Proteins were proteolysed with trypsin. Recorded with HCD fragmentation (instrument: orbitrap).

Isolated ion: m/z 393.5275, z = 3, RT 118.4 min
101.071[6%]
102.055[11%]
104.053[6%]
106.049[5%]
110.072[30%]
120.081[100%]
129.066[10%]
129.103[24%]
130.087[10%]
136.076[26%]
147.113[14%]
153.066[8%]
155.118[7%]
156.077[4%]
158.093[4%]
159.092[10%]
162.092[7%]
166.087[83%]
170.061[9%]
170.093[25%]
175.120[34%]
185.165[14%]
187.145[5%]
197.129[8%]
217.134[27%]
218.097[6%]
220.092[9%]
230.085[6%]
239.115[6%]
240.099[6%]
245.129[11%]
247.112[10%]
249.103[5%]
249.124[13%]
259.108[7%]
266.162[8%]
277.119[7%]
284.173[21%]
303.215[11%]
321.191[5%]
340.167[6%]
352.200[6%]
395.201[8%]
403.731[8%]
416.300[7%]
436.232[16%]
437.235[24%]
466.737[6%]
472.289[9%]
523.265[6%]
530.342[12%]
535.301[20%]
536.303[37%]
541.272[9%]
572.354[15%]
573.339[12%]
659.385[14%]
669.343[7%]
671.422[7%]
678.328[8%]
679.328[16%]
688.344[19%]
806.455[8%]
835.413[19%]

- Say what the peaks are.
  101.071 → Q immonium
102.055 → E immonium
104.053 → M immonium
110.072 → H immonium
120.081 → F immonium
129.103 → y1-18
130.087 → y1-17
147.113 → y1
247.112 → b2
266.162 → y2-18
284.173 → y2
395.201 → y3-17
466.737 → y7^2
523.265 → y4-18
541.272 → y4
688.344 → y5
835.413 → y6

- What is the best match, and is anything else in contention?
  #1 VM[+15.9949]PFFEQHK	confident, 99%

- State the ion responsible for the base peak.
  The ion at m/z 120.081 is F immonium, corresponding to the immonium ion of phenylalanine.

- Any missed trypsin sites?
  Zero.

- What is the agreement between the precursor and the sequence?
  theoretical_mz=393.5269; error=+1.4 ppm.

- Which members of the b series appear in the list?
  b2.